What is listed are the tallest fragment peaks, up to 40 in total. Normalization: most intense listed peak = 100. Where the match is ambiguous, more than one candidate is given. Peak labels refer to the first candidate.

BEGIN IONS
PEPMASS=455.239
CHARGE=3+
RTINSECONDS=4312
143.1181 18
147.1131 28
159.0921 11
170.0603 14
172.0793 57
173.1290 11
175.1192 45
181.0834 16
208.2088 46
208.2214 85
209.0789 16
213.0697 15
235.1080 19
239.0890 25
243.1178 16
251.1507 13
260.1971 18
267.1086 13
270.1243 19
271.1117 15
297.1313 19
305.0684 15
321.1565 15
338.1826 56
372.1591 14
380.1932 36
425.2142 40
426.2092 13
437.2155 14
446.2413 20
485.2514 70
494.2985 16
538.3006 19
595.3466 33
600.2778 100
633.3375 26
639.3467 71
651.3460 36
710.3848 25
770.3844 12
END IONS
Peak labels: 175.1192: y1; 338.1826: y2; 485.2514: y3; 600.2778: y4; 770.3844: y6; 380.1932: b3; 651.3460: b6; 321.1565: y2-NH3; 633.3375: b6-H2O
Possible identities:
  IEHLTGLDFYR (confidence 99%)
Formula: C63H94N16O18
Cleavages seen: 7 of 10
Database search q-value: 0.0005
Taxon: Mus musculus
Precursor neutral mass: 1362.695 Da
Peptide ends: one end was not made by the enzyme

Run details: The sample material stems from Mus musculus. Conditions of this sample: material: cerebrospinal fluid. The proteins underwent trypsin digestion. Setup: Q Exactive HF, HCD.